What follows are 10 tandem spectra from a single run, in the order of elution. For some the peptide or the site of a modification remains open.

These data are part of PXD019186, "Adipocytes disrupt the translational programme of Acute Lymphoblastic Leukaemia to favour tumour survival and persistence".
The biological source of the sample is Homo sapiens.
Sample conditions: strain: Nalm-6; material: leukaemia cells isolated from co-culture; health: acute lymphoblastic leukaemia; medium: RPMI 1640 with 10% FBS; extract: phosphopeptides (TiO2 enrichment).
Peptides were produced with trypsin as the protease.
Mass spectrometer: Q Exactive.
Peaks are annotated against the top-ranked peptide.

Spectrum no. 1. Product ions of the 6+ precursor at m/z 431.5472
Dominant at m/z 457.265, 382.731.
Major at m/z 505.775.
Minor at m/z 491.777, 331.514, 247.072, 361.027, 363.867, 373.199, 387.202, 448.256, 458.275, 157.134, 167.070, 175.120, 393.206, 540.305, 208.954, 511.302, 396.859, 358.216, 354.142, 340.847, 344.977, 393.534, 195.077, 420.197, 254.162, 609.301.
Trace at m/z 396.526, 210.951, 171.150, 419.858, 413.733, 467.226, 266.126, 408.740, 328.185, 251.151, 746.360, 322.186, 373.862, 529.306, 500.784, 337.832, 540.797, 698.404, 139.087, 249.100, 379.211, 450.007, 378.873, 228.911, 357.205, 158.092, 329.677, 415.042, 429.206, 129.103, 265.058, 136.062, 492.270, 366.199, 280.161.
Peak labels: none made
Sequence: no peptide assigned

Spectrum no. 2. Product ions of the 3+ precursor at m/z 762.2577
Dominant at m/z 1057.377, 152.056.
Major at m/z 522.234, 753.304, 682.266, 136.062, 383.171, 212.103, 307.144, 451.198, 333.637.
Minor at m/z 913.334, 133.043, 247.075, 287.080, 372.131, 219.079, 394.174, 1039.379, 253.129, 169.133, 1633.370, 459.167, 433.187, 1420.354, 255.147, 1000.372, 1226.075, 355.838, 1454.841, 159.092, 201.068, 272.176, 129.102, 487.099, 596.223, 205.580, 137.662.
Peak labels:
y1-H2O 129.102
Imm-C(cam) 133.043
int PN 212.103
a2 219.079
b2 247.075
y2 307.144
int PNC(cam) 372.131
y3 394.174
y4-H2O 433.187
y4 451.198
int PNC(cam)S 459.167
y5 522.234
y6 682.266
y7 753.304
y8 913.334
y9 1000.372
y10-H2O 1039.379
Sequence: MDPNC(cam)SC(cam)S(ph)PVGSC(cam)AC(cam)AGSC(cam)K
Assignment confidence: likely, 80%
Other candidates: MDPNC(cam)S(ph)C(cam)SPVGSC(cam)AC(cam)AGSC(cam)K [unlikely, 15%]
Too few site-determining ions to place the modification firmly.

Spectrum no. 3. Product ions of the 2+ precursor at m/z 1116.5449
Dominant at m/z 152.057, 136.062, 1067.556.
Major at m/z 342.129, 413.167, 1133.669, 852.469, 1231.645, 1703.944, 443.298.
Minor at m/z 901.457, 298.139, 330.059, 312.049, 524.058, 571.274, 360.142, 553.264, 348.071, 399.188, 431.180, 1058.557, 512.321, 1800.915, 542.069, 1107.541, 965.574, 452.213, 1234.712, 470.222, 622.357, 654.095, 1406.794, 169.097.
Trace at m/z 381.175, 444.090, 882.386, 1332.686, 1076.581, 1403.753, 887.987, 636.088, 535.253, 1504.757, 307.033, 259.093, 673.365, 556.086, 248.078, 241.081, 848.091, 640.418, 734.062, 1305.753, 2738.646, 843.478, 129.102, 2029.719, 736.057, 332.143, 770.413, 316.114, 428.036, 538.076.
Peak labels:
y1-H2O 129.102
int AP 169.097
b2-H2O 241.081
b2 259.093
int PAE 298.139
a3 332.143
b3-H2O 342.129
b3 360.142
int ETAP 399.188
b4-H2O 413.167
b4 431.180
y4 443.298
int PAETA 470.222
y5-H3PO4 512.321
int PAETAT 571.274
int PAPVEK 622.357
y6-H3PO4 640.418
y17-H3PO4++ 852.469
b9-H2O 882.386
y18-H3PO4++ 887.987
y17++ 901.457
y9-H3PO4 965.574
parent-H3PO4++ 1067.556
parent-H2O++ 1107.541
y11-H3PO4 1133.669
y11 1231.645
y12-H3PO4 1234.712
y13-H3PO4 1305.753
y12 1332.686
y13 1403.753
y14-H3PO4 1406.794
y14 1504.757
y17-H3PO4 1703.944
Sequence: (ac)-SETAPAETATPAPVEKS(ph)PAKK
Assignment confidence: confident, 99%
Other candidates: -

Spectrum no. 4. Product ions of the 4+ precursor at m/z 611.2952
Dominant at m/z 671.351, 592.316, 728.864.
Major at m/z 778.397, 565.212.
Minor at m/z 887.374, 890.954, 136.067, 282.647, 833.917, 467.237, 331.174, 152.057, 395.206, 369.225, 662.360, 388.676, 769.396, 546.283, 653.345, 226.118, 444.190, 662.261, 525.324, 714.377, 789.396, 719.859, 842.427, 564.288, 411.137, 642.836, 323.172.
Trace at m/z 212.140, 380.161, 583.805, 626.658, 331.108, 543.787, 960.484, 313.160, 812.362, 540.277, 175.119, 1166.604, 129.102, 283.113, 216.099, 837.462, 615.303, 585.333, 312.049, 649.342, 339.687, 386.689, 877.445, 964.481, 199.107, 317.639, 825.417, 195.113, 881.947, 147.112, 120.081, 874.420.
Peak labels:
y1 175.119
int PP 195.113
int TP 199.107
int PQ 226.118
b6-H3PO4++ 282.647
b5++ 283.113
b3-H3PO4 313.160
int PPQ 323.172
b7-H3PO4++ 331.174
y3 369.225
b7++ 380.161
y10+++ 395.206
b3 411.137
b8++ 444.190
b5-H3PO4 467.237
y4 525.324
y9++ 543.787
b6-H3PO4 564.288
b5 565.212
y10-NH3++ 583.805
y10++ 592.316
y17+++ 626.658
y11++ 642.836
b6 662.261
y12++ 671.351
y13-H2O++ 719.859
y13++ 728.864
y14-H2O++ 769.396
y14++ 778.397
b8-H3PO4 789.396
y15-NH3++ 833.917
y7-NH3 837.462
y15++ 842.427
y16-H2O++ 881.947
b8 887.374
y16++ 890.954
y10-NH3 1166.604
Sequence: SRS(ph)PGPPQVDGTPTMSLERPPR
Assignment confidence: likely, 80%
Other candidates: S(ph)RSPGPPQVDGTPTMSLERPPR [unlikely, 20%]
Too few site-determining ions to place the modification firmly.

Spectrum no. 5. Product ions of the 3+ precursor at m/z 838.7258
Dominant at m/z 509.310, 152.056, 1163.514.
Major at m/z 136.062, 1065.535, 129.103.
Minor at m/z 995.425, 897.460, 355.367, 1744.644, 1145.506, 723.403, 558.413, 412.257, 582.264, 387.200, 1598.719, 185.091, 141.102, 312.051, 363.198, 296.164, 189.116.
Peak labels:
y1-H2O 129.103
y4 412.257
y5 509.310
y11++ 582.264
y9-H3PO4 897.460
y9 995.425
y11-H3PO4 1065.535
y11-H2O 1145.506
y11 1163.514
Sequence: LKS(ph)PVLSNTTTEPASTMS(ph)PPPAK
Assignment confidence: unlikely, 35%
Other candidates: LKSPVLS(ph)NTTTEPASTMS(ph)PPPAK [unlikely, 10%]
Too few site-determining ions to place the modification firmly.

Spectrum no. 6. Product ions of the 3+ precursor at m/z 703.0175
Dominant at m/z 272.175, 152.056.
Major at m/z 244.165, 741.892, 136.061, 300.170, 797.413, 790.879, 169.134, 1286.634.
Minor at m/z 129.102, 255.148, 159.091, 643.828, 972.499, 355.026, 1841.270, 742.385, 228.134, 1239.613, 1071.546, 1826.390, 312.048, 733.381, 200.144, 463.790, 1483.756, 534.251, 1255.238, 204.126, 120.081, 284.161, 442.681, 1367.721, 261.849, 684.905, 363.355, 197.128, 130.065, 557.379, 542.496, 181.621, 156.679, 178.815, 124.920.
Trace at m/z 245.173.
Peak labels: none made
Sequence: no peptide assigned

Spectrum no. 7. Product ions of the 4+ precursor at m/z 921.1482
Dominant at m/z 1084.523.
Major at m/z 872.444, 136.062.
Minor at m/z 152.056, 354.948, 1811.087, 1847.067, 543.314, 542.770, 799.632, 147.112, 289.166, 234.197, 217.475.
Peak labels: none made
Sequence: unknown

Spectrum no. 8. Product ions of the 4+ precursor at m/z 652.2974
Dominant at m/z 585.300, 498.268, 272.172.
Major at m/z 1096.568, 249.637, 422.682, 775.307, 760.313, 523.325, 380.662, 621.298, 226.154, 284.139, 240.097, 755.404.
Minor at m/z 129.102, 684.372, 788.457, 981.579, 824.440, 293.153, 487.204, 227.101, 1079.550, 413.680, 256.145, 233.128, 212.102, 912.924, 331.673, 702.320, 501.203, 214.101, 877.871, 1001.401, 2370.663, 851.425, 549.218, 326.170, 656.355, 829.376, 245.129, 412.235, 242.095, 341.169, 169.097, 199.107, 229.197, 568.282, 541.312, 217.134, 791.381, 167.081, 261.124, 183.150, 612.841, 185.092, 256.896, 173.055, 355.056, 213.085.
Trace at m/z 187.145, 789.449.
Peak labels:
int PS-H2O 167.081
int PA 169.097
int PS 185.092
int PE-CO 199.107
int PF-CO 217.134
b2 226.154
int PE 227.101
int PF 245.129
y4++ 249.637
int PW-CO 256.145
y2 272.172
int PW 284.139
y5++ 293.153
int PWK 412.235
y4 498.268
b9-H3PO4++ 501.203
y5 585.300
y11++ 612.841
int PWKPF 656.355
y6 684.372
y7 755.404
b7-H3PO4 775.307
b14++ 877.871
b16-H3PO4++ 912.924
b9-H3PO4 1001.401
y10-NH3 1079.550
y10 1096.568
Sequence: KPS(ph)PSES(ph)PEPWKPFPAVSPEPR
Assignment confidence: likely, 70%
Other candidates: KPSPS(ph)ES(ph)PEPWKPFPAVSPEPR [unlikely, 15%]; KPS(ph)PS(ph)ESPEPWKPFPAVSPEPR [unlikely, 15%]
Too few site-determining ions to place the modification firmly.

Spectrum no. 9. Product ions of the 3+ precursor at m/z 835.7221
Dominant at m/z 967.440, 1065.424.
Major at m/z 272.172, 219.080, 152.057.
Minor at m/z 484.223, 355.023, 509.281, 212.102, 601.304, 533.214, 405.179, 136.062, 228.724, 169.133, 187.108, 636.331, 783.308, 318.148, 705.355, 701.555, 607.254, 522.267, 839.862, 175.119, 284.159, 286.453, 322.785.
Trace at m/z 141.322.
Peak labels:
y1 175.119
int VS 187.108
int PN 212.102
b2 219.080
y2 272.172
int VSP 284.159
b3 318.148
b4 405.179
b5-H2O 484.223
y5-H3PO4 509.281
y9++ 533.214
b6 601.304
y5 607.254
y9-H3PO4 967.440
y9 1065.424
Sequence: SMVSPVPSPTGTISVPNSC(cam)PAS(ph)PR
Assignment confidence: probable, 90%
Other candidates: -

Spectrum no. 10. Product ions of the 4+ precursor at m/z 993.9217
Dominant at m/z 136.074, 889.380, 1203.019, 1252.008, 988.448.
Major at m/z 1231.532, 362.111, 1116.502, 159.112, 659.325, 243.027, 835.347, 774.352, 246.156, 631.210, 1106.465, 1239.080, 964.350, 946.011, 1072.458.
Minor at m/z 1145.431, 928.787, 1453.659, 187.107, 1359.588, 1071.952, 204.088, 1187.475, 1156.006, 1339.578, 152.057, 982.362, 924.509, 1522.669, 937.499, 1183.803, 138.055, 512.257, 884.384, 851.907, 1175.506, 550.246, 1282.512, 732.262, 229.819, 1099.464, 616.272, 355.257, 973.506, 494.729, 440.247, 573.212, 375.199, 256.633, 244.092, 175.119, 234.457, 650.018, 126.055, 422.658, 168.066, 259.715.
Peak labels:
Imm-Y 136.074
y1 175.119
int EN 244.092
y2 246.156
y4++ 256.633
int PPS(ph) 362.111
y3 375.199
b5 440.247
y8++ 494.729
y4 512.257
y9-NH3++ 550.246
y10++ 616.272
int PPS(ph)PGD 631.210
y5 659.325
y6 774.352
y21+++ 835.347
y7 889.380
y8 988.448
y18++ 1071.952
y18++ iso1 1072.458
y29+++ 1106.465
y9 1116.502
y10 1231.532
y11 1359.588
Sequence: AGPTLTDENGDDLGLPPS(ph)PGDTSYYQDQVDDFHEAR
Assignment confidence: probable, 85%
Other candidates: -